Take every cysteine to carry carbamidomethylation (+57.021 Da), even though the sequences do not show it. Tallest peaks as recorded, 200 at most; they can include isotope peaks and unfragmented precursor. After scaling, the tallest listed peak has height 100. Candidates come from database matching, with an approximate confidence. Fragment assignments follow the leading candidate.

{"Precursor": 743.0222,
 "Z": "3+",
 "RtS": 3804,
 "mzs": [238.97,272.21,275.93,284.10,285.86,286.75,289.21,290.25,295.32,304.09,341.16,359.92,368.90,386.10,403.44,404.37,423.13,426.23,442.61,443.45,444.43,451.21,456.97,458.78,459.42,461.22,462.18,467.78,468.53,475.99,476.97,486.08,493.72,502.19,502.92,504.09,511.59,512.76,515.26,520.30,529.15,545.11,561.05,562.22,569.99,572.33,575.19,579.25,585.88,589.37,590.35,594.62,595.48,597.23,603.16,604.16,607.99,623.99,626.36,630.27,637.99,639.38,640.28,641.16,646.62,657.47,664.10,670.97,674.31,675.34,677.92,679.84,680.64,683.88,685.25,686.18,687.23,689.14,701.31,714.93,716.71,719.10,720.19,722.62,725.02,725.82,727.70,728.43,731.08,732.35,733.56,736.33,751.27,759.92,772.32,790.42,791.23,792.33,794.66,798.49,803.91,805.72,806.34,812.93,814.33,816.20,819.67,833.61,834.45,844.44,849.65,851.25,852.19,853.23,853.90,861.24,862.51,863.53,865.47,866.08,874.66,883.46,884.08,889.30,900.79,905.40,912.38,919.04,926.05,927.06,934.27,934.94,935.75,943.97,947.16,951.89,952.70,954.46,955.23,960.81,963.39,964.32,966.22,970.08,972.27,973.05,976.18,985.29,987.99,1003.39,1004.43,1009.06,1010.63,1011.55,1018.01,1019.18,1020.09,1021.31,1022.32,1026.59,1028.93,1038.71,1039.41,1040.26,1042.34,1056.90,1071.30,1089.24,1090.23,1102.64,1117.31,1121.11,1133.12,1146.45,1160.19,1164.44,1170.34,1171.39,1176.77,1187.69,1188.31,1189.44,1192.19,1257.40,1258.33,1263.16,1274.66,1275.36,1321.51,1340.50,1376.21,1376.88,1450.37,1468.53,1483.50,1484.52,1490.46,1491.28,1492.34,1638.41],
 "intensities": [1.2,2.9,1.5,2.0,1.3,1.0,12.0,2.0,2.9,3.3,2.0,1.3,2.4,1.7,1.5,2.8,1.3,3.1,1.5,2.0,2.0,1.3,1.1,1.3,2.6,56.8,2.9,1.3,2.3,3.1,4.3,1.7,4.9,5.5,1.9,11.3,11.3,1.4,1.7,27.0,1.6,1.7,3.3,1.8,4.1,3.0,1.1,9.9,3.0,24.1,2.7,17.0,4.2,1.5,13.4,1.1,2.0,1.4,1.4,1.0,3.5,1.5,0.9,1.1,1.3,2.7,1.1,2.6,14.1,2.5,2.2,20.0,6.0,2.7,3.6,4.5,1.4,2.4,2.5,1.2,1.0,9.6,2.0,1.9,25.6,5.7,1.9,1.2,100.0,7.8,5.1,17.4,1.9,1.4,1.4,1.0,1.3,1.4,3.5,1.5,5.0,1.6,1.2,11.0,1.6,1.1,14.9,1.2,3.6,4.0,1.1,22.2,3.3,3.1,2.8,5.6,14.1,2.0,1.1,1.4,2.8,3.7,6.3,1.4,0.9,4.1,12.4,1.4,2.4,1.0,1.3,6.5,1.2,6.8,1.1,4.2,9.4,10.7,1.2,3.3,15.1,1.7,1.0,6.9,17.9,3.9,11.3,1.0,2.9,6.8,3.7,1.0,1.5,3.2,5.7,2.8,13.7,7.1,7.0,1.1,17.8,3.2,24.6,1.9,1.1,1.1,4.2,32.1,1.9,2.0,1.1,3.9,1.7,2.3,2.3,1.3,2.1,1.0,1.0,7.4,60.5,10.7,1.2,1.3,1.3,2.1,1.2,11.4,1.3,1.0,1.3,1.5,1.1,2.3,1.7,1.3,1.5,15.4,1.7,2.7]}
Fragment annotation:
ion	m/z
y2	289.21
y4	461.22
y4 isotope	462.18
b5	504.09
y9++	520.30
y5	589.37
y5 isotope	590.35
b11++	594.62
b6	603.16
b6 isotope	604.16
b13-H2O++	679.84
y12++	683.88
y6-NH3	719.10
y6-NH3 isotope	720.19
b7	732.35
y6	736.33
y14++	812.93
b15++	819.67
y7	851.25
y7 isotope	852.19
b8	861.24
y15++	862.51
b17++	912.38
y16++	943.97
y17-H2O++	963.39
y17++	972.27
b9	976.18
y18-H2O++	1020.09
y18++	1028.93
y9	1039.41
y9 isotope	1040.26
b10	1089.24
b10 isotope	1090.23
b11	1188.31
b11 isotope	1189.44
b12	1275.36
Match: GILGYVEEDLVSTDFQGDNR (0.99)
Modified residues: none
Error: +0.3 ppm
Intensity explained: 49%
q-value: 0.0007
Precursor neutral mass: 2226.045 Da

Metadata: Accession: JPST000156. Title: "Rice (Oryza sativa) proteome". Taxonomy: Oryza sativa. Protein cleavage by trypsin. Note that the data were acquired on LTQ Orbitrap with CID fragmentation. Low-resolution MS/MS; allow 0.5 m/z on fragment masses.